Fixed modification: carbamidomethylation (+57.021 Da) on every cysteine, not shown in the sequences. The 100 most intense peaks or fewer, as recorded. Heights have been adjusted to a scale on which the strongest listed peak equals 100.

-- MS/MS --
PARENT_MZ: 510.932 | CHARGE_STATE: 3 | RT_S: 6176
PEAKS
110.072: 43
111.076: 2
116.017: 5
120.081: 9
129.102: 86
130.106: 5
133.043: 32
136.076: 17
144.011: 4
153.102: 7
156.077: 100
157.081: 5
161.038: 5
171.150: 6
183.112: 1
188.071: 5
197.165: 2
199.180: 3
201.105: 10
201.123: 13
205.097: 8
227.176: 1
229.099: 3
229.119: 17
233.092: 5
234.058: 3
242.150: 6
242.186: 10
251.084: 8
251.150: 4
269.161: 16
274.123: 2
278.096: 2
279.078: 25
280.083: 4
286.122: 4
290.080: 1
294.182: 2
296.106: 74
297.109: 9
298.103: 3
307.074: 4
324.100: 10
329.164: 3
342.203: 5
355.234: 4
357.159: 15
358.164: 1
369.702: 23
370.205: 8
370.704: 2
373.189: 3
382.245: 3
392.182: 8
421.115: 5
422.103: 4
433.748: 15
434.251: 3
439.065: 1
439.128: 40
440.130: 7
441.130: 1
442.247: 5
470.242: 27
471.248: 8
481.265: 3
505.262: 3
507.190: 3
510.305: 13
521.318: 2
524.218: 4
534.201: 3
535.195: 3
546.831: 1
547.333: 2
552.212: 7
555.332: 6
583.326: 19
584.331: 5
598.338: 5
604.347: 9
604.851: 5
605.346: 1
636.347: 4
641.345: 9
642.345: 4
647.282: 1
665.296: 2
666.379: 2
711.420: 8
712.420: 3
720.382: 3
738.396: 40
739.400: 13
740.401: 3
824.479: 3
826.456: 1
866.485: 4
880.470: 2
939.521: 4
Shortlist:
  CYDLLKPMGALIH (99%)
Modified residues: only the fixed ones; Molecular formula: C69H111N17O18S2; Theoretical neutral mass: 1529.7734 Da; Matched intensity: 71%; Cleavages seen: 9 of 12; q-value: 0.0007; Protein: Enoyl reductase (ER) domain-containing protein (NEMVEDRAFT_v1g86996, A7RMP3); Organism: Nematostella vectensis
Peak labels: 156.077 is y1, 296.106 is a2, 110.072 is immonium H, 738.396 is y7, 439.128 is b3, 133.043 is a1, 470.242 is internal PMGAL, 369.702 is y7^2+, 583.326 is internal PMGALI, 229.119 is internal DL, 136.076 is immonium Y, 269.161 is y2, 357.159 is internal PMGA, 433.748 is y8^2+, 739.400 is y7 isotope, 201.123 is internal DL-CO, 324.100 is b2, 242.186 is internal LK, 201.105 is internal PM-CO, 641.345 is y6, 297.109 is a2 isotope, 604.347 is y11^2+, 392.182 is internal YDL, 471.248 is internal PMGAL isotope, 370.205 is y7^2+ isotope, 552.212 is b4, 440.130 is b3 isotope, 242.150 is internal GAL, 584.331 is internal PMGALI isotope, 604.851 is y11^2+ isotope, 157.081 is y1 isotope, 342.203 is internal DLL, 421.115 is b3-H2O, 524.218 is a4, 286.122 is internal PMG, 251.150 is y2-H2O, 642.345 is y6 isotope, 866.485 is y8, 355.234 is internal GALI, 382.245 is y3, 740.401 is y7 2nd isotope, 434.251 is y8^2+ isotope, 505.262 is internal YDLL, 534.201 is b4-H2O, 229.099 is internal PM, 199.180 is internal LL-CO, 373.189 is internal MGAL, 665.296 is b5, 370.704 is y7^2+ 2nd isotope, 111.076 is immonium H isotope, 358.164 is internal PMGA isotope, 546.831 is y10^2+, 647.282 is b5-H2O, 227.176 is internal LL, 441.130 is b3 2nd isotope, 605.346 is y11^2+ 2nd isotope

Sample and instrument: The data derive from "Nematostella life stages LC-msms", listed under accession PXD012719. The specimen is from Nematostella vectensis. Cleavage enzyme: trypsin. Which instrument and fragmentation? Q Exactive and HCD.